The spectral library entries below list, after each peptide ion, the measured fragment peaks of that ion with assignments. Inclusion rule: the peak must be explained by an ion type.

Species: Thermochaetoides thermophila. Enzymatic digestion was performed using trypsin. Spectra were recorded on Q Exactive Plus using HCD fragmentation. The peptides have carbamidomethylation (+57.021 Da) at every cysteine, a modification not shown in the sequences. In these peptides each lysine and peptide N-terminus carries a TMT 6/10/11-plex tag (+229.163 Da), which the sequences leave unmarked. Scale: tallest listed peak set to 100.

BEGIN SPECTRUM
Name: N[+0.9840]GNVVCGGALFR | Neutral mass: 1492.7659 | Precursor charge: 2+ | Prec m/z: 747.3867
m/z,相対強度 [%],帰属
230.169,100,cleaved tag
1149.582,61,y11
175.118,57,y1
714.396,51,b5
1059.505,46,b9
738.879,37,p-NH3^2+
345.196,34,b1
615.327,32,b4
120.081,31,imm. F
879.447,30,y8
516.261,26,b3
780.385,26,y7
1172.601,26,b10
988.472,22,b8
587.334,19,a4
158.091,17,y1-NH3
305.159,16,y2-NH3
620.350,13,y6
874.424,12,b6
275.080,10,int(CGG)
738.382,9,p-H2O^2+
402.216,9,b2
763.354,8,y7-NH3
END SPECTRUM
Confidence: 0.99

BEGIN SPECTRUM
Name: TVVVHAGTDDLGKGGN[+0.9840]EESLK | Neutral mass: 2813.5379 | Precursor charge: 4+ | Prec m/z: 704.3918
m/z,相対強度 [%],帰属
628.422,100,b4
990.019,67,y15^2+
1025.538,55,y16^2+
110.071,53,imm. H
383.244,50,b5^2+
529.354,37,b3
739.416,33,y10^2+
834.477,32,y5
795.958,28,y11^2+
699.888,24,p-H2O^4+
700.139,23,p-NH3^4+
612.824,23,b10^2+
853.471,23,y12^2+
910.985,20,y13^2+
961.508,18,y14^2+
418.762,18,b6^2+
661.029,17,b16^3+
376.275,17,y1
729.714,16,y17^3+
555.310,13,b9^2+
230.170,12,cleaved tag
765.481,12,b5
447.273,11,b7^2+
576.391,10,y3
1063.545,9,y8
1016.532,8,y16-H2O^2+
430.285,7,b2
981.016,6,y15-H2O^2+
1094.067,6,y17^2+
669.364,6,b11^2+
710.906,5,y9^2+
949.505,5,y6
489.359,5,y2
488.792,5,b8-H2O^2+
209.103,4,int(HA)
584.671,4,b13^3+
497.796,4,b8^2+
623.020,3,b15^3+ isotope
1006.522,3,y7
600.428,3,a4
816.464,3,y5-H2O
737.487,3,a5
603.819,3,b10-H2O^2+
622.687,2,b15^3+
331.217,2,b1
952.504,2,y14-H2O^2+
697.879,2,b12^2+
501.360,2,a3
776.066,2,b19^3+
END SPECTRUM
Confidence: 0.99